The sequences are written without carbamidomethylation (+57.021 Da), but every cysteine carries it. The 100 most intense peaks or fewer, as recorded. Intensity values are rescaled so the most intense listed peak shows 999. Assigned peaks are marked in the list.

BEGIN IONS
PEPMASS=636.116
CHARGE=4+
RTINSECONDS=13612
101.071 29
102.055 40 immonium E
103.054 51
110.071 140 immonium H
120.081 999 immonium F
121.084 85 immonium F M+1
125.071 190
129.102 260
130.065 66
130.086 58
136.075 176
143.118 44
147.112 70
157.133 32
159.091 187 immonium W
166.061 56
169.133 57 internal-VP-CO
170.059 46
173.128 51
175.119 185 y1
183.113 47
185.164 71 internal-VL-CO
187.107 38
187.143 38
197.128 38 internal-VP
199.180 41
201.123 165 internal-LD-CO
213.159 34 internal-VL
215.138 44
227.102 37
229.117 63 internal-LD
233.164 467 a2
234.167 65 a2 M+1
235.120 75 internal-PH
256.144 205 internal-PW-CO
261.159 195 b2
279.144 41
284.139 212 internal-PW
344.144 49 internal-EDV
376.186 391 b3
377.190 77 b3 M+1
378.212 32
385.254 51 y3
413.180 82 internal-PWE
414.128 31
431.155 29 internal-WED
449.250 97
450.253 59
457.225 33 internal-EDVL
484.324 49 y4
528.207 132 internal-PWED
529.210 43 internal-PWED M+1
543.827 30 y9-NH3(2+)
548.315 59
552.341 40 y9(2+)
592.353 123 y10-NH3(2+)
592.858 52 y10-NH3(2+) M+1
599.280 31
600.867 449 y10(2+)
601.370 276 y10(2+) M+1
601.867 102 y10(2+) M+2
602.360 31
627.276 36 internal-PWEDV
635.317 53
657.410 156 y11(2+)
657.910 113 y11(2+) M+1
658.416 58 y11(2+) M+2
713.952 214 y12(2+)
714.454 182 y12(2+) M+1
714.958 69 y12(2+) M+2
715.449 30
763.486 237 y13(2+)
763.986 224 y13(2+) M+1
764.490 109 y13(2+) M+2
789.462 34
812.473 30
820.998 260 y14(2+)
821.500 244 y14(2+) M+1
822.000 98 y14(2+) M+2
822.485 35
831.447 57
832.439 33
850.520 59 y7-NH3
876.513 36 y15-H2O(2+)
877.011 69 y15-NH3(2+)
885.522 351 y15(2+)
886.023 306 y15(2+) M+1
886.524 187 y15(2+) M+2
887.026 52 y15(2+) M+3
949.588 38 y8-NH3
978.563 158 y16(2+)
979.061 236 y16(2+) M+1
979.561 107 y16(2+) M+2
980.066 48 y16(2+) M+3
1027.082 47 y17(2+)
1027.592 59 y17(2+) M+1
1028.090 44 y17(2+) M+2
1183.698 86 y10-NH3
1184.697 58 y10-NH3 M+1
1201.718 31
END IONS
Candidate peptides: {"FLDLPWEDVLLPHVLNRVPLR": "99%"}
Modifications: none | Formula: C121H189N31O29 | Intensity explained: 82% | Cleavages seen: 14 of 20 | Protein: F-box/LRR-repeat protein 15 (FBXL15, Q9H469) | Position in protein: 19-39

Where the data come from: organism=Homo sapiens. Sample conditions: material: primary fibroblasts; treatment: untreated control; extract: cytoplasmic fraction; method: LC-MS/MS data-dependent, Q Exactive, label-free. Proteins were proteolysed with trypsin. Which fragmentation method? HCD.